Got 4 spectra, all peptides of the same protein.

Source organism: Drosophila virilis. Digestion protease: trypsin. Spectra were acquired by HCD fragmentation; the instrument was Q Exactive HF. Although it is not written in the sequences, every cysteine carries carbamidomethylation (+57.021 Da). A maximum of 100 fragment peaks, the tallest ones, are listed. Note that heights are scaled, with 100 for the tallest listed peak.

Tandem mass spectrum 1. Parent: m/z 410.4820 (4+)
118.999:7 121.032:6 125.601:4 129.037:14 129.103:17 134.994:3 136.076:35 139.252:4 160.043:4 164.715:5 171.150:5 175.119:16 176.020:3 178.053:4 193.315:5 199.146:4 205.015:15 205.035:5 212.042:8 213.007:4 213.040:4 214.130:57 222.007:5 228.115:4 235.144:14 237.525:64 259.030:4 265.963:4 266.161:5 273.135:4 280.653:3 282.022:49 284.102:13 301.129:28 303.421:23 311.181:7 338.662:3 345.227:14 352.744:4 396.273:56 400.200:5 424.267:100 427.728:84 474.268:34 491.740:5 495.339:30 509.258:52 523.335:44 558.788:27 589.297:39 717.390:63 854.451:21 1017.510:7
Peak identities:
175.12  y1 +R
345.23  y3 +GL
474.27  y4 +E
589.30  y5 +D
717.39  y6 +K
854.45  y7 +H
427.73  y7 2+
1017.51  y8 +Y
509.26  y8 2+
558.79  y9 2+ +V
214.13  b2 +RG
311.18  b3 +P
424.27  b4 +L
523.34  b5 +V
396.27  a4
495.34  a5
171.15  int. VV-CO
199.15  int. VV
266.16  int. HK
273.14  int. YH-CO
301.13  int. YH
400.20  int. VYH
136.08  Imm-Y
Sequence: RGPLVVYHKDEGLR [99%]

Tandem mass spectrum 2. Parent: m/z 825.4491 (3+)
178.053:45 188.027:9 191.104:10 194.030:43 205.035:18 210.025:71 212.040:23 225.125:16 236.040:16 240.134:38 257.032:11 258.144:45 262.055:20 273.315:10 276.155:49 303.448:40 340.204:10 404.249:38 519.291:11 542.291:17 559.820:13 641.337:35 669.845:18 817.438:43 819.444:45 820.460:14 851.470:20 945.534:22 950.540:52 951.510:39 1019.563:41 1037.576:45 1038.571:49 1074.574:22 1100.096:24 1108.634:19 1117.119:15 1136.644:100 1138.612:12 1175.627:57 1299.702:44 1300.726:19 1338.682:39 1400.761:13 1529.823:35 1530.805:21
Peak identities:
276.16  y2 +EK
404.25  y3 +K
817.44  y7
945.53  y8 +K
1074.57  y9 +E
1175.63  y10 +T
1338.68  y11 +Y
669.85  y11 2+
641.34  b6
851.47  b8 +PL
950.54  b9 +V
1037.58  b10 +S
519.29  b10 2+
1136.64  b11 +V
1299.70  b12 +Y
1400.76  b13 +T
1100.10  b20 2+
258.14  y2-H2O
225.13  b2-H2O
1019.56  b10-H2O
559.82  b11-H2O 2+
819.44  parent-H2O 3+
1038.57  b10 M+1
Sequence: [+42.0106]-SLGNARPLVSVYTEKNEAVKEK [99%]

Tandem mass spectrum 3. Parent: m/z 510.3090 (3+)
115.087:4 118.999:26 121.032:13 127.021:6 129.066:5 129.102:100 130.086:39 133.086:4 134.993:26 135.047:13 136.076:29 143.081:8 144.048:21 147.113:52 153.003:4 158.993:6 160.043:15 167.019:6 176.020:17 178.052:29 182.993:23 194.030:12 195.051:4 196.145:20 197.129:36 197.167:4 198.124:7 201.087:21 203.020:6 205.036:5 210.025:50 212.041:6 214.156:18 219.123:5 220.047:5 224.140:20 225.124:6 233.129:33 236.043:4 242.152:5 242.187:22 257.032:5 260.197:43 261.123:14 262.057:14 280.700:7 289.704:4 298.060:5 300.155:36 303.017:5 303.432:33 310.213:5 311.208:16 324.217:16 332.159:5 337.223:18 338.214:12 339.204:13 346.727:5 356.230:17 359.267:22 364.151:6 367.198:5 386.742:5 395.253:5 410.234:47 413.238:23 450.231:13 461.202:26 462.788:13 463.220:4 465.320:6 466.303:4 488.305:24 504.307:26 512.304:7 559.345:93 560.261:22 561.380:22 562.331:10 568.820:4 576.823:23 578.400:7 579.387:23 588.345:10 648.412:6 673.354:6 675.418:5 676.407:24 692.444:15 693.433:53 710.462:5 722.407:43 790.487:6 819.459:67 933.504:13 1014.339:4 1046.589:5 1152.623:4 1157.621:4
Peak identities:
147.11  y1 +K
260.20  y2 +L
359.27  y3 +V
488.31  y4 +E
559.35  y5 +A
722.41  y6 +Y
819.46  y7 +P
410.23  y7 2+
933.50  y8 +N
1046.59  y9 +L
242.15  b2 +QL
710.46  b6
129.10  y1-H2O
130.09  y1-NH3
242.19  y2-H2O
224.14  b2-H2O
225.12  b2-NH3
337.22  b3-H2O
465.32  b4-H2O
466.30  b4-NH3
578.40  b5-H2O
579.39  b5-NH3
289.70  b5-H2O 2+
692.44  b6-H2O
693.43  b6-NH3
346.73  b6-H2O 2+
790.49  b7-NH3
395.25  b7-H2O 2+
512.30  b9-H2O 2+
576.82  b10-H2O 2+
214.16  a2
504.31  parent-H2O 3+
201.09  int. AE
233.13  int. PY-CO
261.12  int. PY
300.16  int. AEV
332.16  int. PYA
356.23  int. KLN
364.15  int. YAE
413.24  int. AEVL
461.20  int. PYAE
463.22  int. YAEV
673.35  int. PYAEVL
136.08  Imm-Y
Sequence: QLIKLNPYAEVLK [99%]

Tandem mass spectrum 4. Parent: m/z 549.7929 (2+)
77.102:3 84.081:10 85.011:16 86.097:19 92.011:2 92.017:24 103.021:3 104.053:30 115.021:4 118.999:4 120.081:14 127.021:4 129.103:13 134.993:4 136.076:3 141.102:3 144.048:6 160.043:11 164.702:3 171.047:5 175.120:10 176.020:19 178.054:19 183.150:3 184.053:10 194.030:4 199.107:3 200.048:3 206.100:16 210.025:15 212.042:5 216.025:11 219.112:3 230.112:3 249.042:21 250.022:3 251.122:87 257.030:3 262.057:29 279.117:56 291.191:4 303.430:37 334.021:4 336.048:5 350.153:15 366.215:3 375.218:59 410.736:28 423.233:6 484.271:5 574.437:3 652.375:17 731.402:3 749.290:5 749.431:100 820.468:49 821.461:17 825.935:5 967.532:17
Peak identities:
175.12  y1 +R
423.23  y3 +TF
652.38  y5 +TK
749.43  y6 +P
375.22  y6 2+
820.47  y7 +A
410.74  y7 2+
967.53  y8 +F
484.27  y8 2+
279.12  b2 +MF
350.15  b3 +A
366.22  y6-H2O 2+
251.12  a2
199.11  int. PT
219.11  int. FA
84.08  Imm-K-NH3
104.05  Imm-M
120.08  Imm-F
Sequence: MFAPTKTFR [99%]

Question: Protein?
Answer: Large ribosomal subunit protein uL4 C-terminal domain-containing protein (Dvir\GJ10395, B4M6G6).

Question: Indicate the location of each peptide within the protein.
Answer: SLGNARPLVSVYTEKNEAVKEK (2-23), MFAPTKTFR (104-112), RGPLVVYHKDEGLR (208-221), QLIKLNPYAEVLK (327-339).

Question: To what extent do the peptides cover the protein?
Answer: Together they cover 58 out of 401 residues (14%).